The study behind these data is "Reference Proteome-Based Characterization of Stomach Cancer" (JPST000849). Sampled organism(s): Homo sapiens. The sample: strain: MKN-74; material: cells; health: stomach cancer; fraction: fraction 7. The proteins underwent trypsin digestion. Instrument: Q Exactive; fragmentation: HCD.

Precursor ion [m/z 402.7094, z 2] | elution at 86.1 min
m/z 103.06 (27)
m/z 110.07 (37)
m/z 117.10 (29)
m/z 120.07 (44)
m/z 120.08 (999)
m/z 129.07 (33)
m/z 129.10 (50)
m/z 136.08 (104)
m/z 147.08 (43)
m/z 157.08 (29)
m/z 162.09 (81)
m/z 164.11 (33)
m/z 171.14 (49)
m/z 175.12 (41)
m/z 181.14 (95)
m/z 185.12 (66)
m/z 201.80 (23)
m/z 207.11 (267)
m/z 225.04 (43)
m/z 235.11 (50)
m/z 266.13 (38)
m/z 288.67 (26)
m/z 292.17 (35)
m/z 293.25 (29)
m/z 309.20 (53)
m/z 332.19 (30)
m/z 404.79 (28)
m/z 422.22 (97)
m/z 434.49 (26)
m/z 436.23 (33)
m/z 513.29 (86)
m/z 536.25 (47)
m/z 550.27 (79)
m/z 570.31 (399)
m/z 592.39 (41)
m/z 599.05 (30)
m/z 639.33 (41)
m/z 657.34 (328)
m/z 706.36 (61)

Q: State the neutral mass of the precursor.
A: M = (m/z − 1.00728) × 2 = 803.404 Da.

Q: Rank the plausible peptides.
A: FSGGFGAR[Label:13C(6)]
Assignment confidence: confident
Alternatives: n/a

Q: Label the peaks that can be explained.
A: 120.08 = Imm-F, 129.07 = int GA, 164.11 = y1-NH3+, 181.14 = y1+, 207.11 = a2+, 235.11 = b2+, 292.17 = y3-NH3+, 309.20 = y3+, 513.29 = y5+, 570.31 = y6+, 639.33 = y7-H2O+, 657.34 = y7+

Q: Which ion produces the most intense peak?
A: At m/z 120.08: Imm-F, corresponding to the immonium ion of phenylalanine.